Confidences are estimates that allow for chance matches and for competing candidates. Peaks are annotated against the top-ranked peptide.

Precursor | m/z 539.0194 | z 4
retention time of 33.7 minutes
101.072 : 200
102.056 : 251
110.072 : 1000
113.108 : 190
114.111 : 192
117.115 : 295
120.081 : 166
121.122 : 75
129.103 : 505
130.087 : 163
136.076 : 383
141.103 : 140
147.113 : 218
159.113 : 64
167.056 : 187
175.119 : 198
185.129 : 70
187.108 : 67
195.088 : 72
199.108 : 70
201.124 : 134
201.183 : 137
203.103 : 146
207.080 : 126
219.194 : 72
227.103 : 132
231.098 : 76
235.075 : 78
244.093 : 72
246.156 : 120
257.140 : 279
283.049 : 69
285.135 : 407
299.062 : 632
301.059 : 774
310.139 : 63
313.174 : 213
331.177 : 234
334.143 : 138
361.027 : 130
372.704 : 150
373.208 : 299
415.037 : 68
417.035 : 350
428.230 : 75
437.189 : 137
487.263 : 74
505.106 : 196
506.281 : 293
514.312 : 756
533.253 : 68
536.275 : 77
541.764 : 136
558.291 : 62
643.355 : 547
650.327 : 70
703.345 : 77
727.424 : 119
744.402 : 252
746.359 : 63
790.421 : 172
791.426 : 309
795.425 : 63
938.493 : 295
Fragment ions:
m/z 147.113: y1
m/z 514.312: y5
m/z 643.355: y6
m/z 744.402: y7
m/z 372.704: y7++
m/z 536.275: y10++
m/z 795.425: y15++
m/z 235.075: b2
m/z 334.143: b3
m/z 541.764: b10++
m/z 129.103: y1-H2O
m/z 130.087: y1-NH3
m/z 313.174: y6-H2O++
m/z 533.253: b10-NH3++
m/z 207.080: a2
m/z 244.093: EGG internal
m/z 102.056: immonium E
m/z 136.076: immonium Y
Proposed peptide: M[Oxidation]SVTEGGIKYPETTEGGRPK, probability 90%
Error: +0.7 ppm
Matched intensity: 32%
Bonds covered: 8 of 19
Protein: DNA-directed RNA polymerase II subunit RPB1 (POLR2A, P24928)
Location: 34-53
Observed mass: 2152.048 Da
Order not shown by the fragments: M1-S2, T4-E5, G6-Y10, P11-T13, G16-P19

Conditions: This sample is of Homo sapiens origin. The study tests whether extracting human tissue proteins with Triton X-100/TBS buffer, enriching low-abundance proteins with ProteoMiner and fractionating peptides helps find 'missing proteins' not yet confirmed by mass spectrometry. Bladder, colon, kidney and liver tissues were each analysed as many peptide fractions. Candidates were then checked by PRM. Recorded for this sample: material: kidney tissue; method: LC-MS/MS, Q Exactive HF. Cleavage enzyme: trypsin. Fragmentation | HCD.